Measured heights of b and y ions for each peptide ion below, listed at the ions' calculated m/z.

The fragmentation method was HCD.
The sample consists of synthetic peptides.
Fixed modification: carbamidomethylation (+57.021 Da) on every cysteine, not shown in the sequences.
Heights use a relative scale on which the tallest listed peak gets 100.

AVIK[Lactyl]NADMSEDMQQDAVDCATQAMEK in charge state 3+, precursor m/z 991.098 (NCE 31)
147.113	46	y1
171.113	35	b2
276.155	33	y2
284.197	22	b3
407.196	78	y3
478.233	100	y4
484.313	44	b4
501.750	4	b9^2+
566.271	3	b10^2+
598.356	22	b5
606.292	44	y5
623.785	6	b11^2+
669.393	46	b6
689.305	3	b12^2+
707.339	49	y6
733.816	5	y13^2+
778.376	35	y7
784.420	32	b7
817.363	6	b14^2+
874.877	3	b15^2+
910.396	3	b16^2+
915.460	29	b8
920.879	3	y16^2+
1002.492	8	b9
1017.443	1	b18^2+
1053.434	4	y9
1097.458	4	b19^2+
1131.535	10	b10
1132.977	2	b20^2+
1246.562	42	b11
1377.603	7	b12
1466.625	1	y13
1505.661	3	b13
1748.747	2	b15
1819.784	1	b16
1918.852	1	b17

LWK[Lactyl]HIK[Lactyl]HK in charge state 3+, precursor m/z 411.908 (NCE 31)
147.113	85	y1
284.172	10	y2
300.171	12	b2
367.719	11	y5^2+
375.719	2	b5^2+
467.777	69	y6^2+
484.288	22	y3
500.287	7	b3
560.817	100	y7^2+
597.372	14	y4
734.431	36	y5
934.547	7	y6
950.546	2	b6

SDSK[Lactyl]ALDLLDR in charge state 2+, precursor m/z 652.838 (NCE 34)
175.119	52	y1
203.066	16	b2
290.098	5	b3
290.146	10	y2
403.230	11	y3
516.314	32	y4
561.251	4	b5
631.341	37	y5
744.425	55	y6
815.462	100	y7
1015.578	14	y8
1102.610	13	y9